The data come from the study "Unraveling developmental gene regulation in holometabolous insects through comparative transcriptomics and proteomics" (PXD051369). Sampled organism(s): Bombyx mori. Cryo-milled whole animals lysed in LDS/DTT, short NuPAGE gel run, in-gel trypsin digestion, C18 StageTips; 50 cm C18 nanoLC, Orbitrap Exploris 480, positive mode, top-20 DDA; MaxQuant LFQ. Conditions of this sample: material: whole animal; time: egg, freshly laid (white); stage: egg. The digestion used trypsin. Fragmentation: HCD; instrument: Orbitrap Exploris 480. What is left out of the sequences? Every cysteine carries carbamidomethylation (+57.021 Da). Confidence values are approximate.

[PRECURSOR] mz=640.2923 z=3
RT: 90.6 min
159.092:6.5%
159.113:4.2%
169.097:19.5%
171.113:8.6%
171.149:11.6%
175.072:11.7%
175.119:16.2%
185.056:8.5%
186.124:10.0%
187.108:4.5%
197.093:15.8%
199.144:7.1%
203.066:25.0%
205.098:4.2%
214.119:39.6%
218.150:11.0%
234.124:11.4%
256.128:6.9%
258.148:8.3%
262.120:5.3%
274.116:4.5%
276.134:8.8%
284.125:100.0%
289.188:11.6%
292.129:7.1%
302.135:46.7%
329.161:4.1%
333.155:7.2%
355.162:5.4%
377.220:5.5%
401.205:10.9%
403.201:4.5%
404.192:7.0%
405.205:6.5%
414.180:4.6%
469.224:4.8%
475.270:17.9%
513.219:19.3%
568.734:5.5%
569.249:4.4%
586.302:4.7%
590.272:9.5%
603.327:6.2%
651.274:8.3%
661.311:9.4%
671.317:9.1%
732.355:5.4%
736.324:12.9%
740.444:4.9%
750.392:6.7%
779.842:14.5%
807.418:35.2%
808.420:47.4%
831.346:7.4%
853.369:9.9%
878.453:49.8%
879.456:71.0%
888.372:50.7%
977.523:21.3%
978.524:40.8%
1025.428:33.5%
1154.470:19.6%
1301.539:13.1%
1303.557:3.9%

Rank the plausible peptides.
VNFSGLFEHGCTTYMR, high, 99%

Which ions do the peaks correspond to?
y1 +R: 175.119
y3 +YM: 469.224
y5 +TT: 671.317
y6 +C: 831.346
y7 +G: 888.372
y8 +H: 1025.428
y8(2+): 513.219
y9 +E: 1154.470
y10 +F: 1301.539
y10(2+): 651.274
y12(2+) +GL: 736.324
y13(2+) +S: 779.842
y14(2+) +F: 853.369
b2 +VN: 214.119
y9-H2O(2+): 568.734
b2-NH3: 197.093
a2: 186.124
internal FSG-H2O: 274.116
internal FSG: 292.129
internal FEH: 414.180
Further peaks fit a co-eluting peptide: DSVVAGFQWAAK, 2+, precursor 639.83. Ions: b2 203.066, y2 218.150, y3 289.188, b3 302.135, b4 401.205, y5 603.327, y6 750.392, y7 807.418, y8 878.453, y9 977.523